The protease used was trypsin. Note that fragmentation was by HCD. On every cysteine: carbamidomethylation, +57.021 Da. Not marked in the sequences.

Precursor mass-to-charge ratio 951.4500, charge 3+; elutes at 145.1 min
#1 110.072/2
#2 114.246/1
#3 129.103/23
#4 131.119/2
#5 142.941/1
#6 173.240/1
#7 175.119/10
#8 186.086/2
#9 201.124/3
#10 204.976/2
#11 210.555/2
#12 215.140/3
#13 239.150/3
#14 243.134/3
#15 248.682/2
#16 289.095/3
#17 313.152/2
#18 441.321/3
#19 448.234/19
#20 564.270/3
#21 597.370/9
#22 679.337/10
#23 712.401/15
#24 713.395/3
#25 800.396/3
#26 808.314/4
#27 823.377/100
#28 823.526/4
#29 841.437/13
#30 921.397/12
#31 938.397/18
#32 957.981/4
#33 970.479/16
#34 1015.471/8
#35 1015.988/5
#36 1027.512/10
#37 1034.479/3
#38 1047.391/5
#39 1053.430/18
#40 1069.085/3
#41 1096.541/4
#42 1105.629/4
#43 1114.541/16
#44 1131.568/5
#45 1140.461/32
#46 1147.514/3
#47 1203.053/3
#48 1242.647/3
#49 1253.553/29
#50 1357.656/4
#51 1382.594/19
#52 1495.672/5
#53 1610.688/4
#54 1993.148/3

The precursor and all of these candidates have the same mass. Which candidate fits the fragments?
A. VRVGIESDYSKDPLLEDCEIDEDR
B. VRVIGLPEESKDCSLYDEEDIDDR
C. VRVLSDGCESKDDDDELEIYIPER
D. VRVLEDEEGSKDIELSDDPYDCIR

Chosen: D (VRVLEDEEGSKDIELSDDPYDCIR). Matches (b and y ions) = 1 for A, 1 for B, 1 for C and 23 for D.

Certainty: 99%
Peak labels:
- y1, 175.119
- y3, 448.234
- y6, 823.377
- y7, 938.397
- y8, 1053.430
- y9, 1140.461
- y10, 1253.553
- y11, 1382.594
- y12, 1495.672
- y13, 1610.688
- b5, 597.370
- b6, 712.401
- b7, 841.437
- b8, 970.479
- b9, 1027.512
- b10, 1114.541
- b11, 1242.647
- b12, 1357.656
- b12 2+, 679.337
- b14 2+, 800.396
- b17 2+, 957.981
- b18 2+, 1015.471
- b21 2+, 1203.053
- b2-NH3, 239.150
- b10-H2O, 1096.541
- int. LS, 201.124
- int. LE-CO, 215.140
- int. LE, 243.134